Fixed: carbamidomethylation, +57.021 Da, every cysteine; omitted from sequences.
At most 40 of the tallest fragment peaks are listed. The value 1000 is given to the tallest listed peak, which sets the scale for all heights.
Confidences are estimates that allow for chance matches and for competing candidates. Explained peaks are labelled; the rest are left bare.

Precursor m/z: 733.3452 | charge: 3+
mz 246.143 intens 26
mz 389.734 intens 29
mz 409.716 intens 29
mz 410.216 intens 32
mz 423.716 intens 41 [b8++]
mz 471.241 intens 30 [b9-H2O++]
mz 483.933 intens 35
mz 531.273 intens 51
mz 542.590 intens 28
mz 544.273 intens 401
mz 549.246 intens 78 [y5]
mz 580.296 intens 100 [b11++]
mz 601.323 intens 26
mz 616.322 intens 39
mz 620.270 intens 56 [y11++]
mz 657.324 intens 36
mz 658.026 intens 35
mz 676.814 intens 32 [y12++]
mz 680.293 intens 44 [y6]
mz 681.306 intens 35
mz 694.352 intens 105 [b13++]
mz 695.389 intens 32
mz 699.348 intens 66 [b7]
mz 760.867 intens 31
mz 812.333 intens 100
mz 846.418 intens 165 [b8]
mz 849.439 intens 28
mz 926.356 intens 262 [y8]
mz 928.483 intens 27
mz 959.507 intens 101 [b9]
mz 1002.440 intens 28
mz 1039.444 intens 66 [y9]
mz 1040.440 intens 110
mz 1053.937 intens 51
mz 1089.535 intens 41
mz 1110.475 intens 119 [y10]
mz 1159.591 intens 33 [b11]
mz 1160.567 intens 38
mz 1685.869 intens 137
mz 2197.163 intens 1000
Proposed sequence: KDGMIPGFIEALDMMTDGEK
Confidence: fairly confident
Modified residues: none
Formula: C94H152N22O32S3
Theoretical neutral mass: 2197.0105 Da
Mass error: +1.5 ppm
Explained intensity: 35%
Bond coverage: 9 of 19
Neutral mass: 2197.014 Da

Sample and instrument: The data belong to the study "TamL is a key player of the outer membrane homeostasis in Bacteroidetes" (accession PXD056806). Sample from Flavobacterium johnsoniae. The sample: medium: CYE medium. Digestion: trypsin. These spectra were measured on timsTOF Pro.